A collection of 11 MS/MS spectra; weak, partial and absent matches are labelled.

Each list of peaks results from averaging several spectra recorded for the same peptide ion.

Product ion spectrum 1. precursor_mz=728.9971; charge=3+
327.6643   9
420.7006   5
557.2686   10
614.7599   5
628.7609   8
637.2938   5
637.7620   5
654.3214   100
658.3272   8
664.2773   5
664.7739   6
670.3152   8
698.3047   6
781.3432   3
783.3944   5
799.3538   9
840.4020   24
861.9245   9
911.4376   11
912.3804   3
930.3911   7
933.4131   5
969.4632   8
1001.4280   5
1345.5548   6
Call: VPEEGWTMADGTAWPGNNPR (probable)
Peak labels:
ion	m/z
y6+	654.3214
y7+	840.4020
y8+	911.4376
y5+	557.2686
b7+	799.3538
y6++	327.6643
a6+	670.3152
b8+	930.3911
b6+	698.3047
b13+	1345.5548
y7++	420.7006
b9+	1001.4280
y6-NH3+	637.2938
b7-H2O+	781.3432
b8-H2O+	912.3804

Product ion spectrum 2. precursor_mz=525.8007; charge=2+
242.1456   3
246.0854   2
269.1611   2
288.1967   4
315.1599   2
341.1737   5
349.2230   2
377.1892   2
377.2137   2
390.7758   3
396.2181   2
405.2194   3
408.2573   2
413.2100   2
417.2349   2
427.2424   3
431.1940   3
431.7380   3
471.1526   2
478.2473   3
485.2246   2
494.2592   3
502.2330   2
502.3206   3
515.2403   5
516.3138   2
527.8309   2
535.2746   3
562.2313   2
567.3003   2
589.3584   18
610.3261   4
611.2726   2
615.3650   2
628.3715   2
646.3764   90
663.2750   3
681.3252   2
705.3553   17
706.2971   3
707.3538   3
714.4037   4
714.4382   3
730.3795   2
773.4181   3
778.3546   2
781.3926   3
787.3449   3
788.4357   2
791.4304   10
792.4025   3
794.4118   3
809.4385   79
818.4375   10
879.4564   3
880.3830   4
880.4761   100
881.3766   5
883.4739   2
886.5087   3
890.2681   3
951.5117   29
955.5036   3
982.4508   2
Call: VAAYGSTLIR (secure)
Peak labels:
ion	m/z
y8+	880.4761
y6+	646.3764
y7+	809.4385
y9+	951.5117
y5+	589.3584
y7-H2O+	791.4304
y2+	288.1967
b3+	242.1456
y4+	502.3206
y8-H2O++	431.7380
y7-NH3+	792.4025
y7-H2O++	396.2181
y6-H2O+	628.3715

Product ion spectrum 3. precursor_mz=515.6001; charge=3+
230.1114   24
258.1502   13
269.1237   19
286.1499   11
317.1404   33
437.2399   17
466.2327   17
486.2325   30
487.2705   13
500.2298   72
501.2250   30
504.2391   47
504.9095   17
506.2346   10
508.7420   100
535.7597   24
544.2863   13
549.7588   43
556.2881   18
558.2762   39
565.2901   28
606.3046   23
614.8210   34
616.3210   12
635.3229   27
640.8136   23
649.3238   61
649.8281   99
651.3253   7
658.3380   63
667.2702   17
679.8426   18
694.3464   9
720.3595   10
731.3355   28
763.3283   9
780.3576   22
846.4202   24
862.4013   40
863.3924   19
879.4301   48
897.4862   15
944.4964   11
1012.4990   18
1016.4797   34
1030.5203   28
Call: WVDEHLVHVLSPN (secure)
Peak labels:
ion	m/z
b8++	508.7420
b11++	658.3380
y6-NH3+	649.3238
b7+	879.4301
b9++	558.2762
b10++	614.8210
b8+	1016.4797
y3+	317.1404
y2+	230.1114
b6+	780.3576
y12++	679.8426
b5+	667.2702
int HVLS	437.2399
a2+	258.1502
int HLVH	487.2705
b2+	286.1499

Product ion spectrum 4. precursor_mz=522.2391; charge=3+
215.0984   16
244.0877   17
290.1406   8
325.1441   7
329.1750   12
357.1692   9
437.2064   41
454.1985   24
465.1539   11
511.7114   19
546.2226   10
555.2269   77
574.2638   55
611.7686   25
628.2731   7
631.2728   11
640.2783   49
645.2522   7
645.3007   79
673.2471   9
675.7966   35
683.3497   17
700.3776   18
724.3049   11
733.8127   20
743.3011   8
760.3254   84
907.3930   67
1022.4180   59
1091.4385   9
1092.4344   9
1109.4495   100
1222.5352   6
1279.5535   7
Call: VDAGLSDFDAHFDR (secure)
Peak labels:
ion	m/z
y9+	1109.4495
y6+	760.3254
y5+	645.3007
y9++	555.2269
y7+	907.3930
y8+	1022.4180
y4+	574.2638
y11++	640.2783
y3+	437.2064
y12++	675.7966
y10++	611.7686
y7++	454.1985
y8++	511.7114
int DAG	244.0877
b2+	215.0984
int AGLS	329.1750
y13-H2O++	724.3049
int SDFD	465.1539
y11-H2O++	631.2728
y9-H2O++	546.2226
y9-H2O+ iso1	1092.4344
int DAGL	357.1692
y9-H2O+	1091.4385
y6-NH3+	743.3011
y2+	290.1406
y5-NH3+	628.2731
y11+	1279.5535
b4-H2O+	325.1441
y10+	1222.5352

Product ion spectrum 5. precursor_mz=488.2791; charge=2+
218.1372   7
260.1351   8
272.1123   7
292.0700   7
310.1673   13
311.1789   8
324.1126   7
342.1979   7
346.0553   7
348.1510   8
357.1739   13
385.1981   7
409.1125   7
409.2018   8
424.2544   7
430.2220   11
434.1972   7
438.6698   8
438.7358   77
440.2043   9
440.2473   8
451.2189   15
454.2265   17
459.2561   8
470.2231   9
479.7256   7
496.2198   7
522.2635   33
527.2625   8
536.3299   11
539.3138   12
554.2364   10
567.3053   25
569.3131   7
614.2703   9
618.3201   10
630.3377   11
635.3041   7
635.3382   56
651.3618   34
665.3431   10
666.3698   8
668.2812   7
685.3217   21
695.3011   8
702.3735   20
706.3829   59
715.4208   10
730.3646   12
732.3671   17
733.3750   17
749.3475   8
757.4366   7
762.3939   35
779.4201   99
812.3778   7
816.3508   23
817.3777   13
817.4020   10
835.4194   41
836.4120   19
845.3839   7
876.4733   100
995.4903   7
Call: VPQDLLYK (secure)
Peak labels:
ion	m/z
y7+	876.4733
y6+	779.4201
y7++	438.7358
y6-NH3+	762.3939
y5+	651.3618
int PQDLL	567.3053
int PQDL	454.2265
y2+	310.1673
int QDL	357.1739
int PQDLLY	730.3646
y4+	536.3299
y7-NH3++	430.2220
b4+	440.2043
b6+	666.3698
int DLL	342.1979
b7-NH3+	812.3778

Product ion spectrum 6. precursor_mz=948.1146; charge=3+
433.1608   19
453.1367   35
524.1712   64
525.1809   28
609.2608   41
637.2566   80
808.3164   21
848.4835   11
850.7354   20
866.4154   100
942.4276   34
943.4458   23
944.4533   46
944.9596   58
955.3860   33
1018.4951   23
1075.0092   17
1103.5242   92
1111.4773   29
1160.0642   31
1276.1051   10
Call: YEC[Carbamidomethyl]AIGNFGVPQYGGTLHGWVEYPK (probable)
Peak labels:
ion	m/z
y15++	866.4154
y20++	1103.5242
b5+	637.2566
b4+	524.1712
y17++ iso1	944.9596
y17++	944.4533
a5+	609.2608
b3+	453.1367
p-NH3+++	942.4276
b8+	955.3860
y21++	1160.0642
b10+	1111.4773
b4+ iso1	525.1809
b7+	808.3164
y23+++	850.7354
y19++	1075.0092

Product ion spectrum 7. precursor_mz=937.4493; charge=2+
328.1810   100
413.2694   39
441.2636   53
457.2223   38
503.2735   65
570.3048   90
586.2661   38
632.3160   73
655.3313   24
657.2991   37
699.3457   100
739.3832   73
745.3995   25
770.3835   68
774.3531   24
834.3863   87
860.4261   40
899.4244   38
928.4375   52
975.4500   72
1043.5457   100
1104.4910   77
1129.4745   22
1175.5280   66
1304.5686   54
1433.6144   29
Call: VIDLEEAEDDIEDIQK (secure)
Peak labels:
ion	m/z
b3+	328.1810
b6+	699.3457
b5+	570.3048
y9+	1104.4910
y5+	632.3160
y8+	975.4500
b7+	770.3835
y10+	1175.5280
y4+	503.2735
y11+	1304.5686
b4+	441.2636
p-H2O++	928.4375
y7+	860.4261
a4+	413.2694
b8+	899.4244
y12+	1433.6144
y6+	745.3995
b10+	1129.4745

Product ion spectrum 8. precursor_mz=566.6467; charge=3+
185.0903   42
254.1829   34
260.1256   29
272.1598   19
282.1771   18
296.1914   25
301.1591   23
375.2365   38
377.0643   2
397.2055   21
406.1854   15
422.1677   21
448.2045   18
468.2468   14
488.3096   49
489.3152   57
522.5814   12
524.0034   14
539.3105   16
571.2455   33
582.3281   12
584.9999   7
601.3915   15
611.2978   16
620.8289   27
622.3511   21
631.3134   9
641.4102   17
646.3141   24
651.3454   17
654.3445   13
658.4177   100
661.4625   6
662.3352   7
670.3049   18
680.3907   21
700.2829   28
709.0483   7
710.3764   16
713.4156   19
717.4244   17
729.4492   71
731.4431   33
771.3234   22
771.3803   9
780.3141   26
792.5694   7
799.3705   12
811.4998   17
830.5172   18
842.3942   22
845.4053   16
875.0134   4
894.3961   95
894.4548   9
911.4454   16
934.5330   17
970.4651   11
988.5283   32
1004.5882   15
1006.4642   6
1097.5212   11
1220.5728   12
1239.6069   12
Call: VAEPALEC[Carbamidomethyl]VAGLLSLR (secure)
Peak labels:
ion	m/z
y6+	658.4177
y7+	729.4492
y4+	488.3096
y3+	375.2365
int PALEC[Carbamidomethyl]	571.2455
y9+	988.5283
b4+	397.2055
a3+	272.1598
int PAL	282.1771
y6-NH3+	641.4102
y8-NH3+	811.4998
y12++	651.3454
b7+	710.3764
y5+	601.3915
b5+	468.2468
b11+	1097.5212

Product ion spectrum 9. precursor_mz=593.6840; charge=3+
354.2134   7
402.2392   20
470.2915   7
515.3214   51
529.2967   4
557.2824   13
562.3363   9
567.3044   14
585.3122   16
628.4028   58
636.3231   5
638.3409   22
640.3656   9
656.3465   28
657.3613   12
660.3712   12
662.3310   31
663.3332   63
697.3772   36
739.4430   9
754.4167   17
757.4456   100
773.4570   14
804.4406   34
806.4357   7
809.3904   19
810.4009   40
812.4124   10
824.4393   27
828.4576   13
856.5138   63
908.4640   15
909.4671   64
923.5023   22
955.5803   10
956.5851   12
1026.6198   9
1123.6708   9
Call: VAVTVDAPAVVELIVQR (secure)
Peak labels:
ion	m/z
y6+	757.4456
y7+	856.5138
y5+	628.4028
y4+	515.3214
b7+	656.3465
b9+	824.4393
b10+	923.5023
b7-H2O+	638.3409
y3+	402.2392
b6+	585.3122
b6-H2O+	567.3044
y8+ iso1	956.5851
b7+ iso1	657.3613
y8+	955.5803
y10+	1123.6708
y9+	1026.6198
y10++	562.3363
y6-H2O+	739.4430
b9-H2O+	806.4357
b5+	470.2915

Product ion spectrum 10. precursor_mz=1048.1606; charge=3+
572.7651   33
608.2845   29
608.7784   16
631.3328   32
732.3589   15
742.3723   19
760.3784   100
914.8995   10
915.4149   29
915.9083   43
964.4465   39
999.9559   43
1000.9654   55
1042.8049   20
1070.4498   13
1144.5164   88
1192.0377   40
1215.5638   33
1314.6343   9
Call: VSSFPLEPSQAQNNEEAVAPNNSTQQEAR (uncertain)
Peak labels:
ion	m/z
b7+	760.3784
y10+	1144.5164
y22++	1192.0377
y11+	1215.5638
y10++	572.7651
b6+	631.3328
y8-H2O+	915.4149
y11++	608.2845
b7-H2O+	742.3723
y11++ iso1	608.7784
y6+	732.3589
y12+	1314.6343

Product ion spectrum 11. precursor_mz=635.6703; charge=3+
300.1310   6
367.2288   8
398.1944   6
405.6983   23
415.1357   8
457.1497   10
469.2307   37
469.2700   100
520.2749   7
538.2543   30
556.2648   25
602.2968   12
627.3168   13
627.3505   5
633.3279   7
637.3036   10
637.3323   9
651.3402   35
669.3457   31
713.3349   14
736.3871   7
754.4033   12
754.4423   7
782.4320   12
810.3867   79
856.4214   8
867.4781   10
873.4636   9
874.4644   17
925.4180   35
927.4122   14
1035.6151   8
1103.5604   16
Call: VVPAGTAASLLDPEDPPQK (probable)
Peak labels:
ion	m/z
y4+	469.2700
y7+	810.3867
int PAGTAA	469.2307
y8+	925.4180
y7++	405.6983
y6+	713.3349
b9+	754.4033
b10+	867.4781
int DPED	457.1497
b4+	367.2288
b9-H2O+	736.3871
int PAGTA	398.1944

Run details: The sample was prepared from Zea mays. How were the ions fragmented? By CID.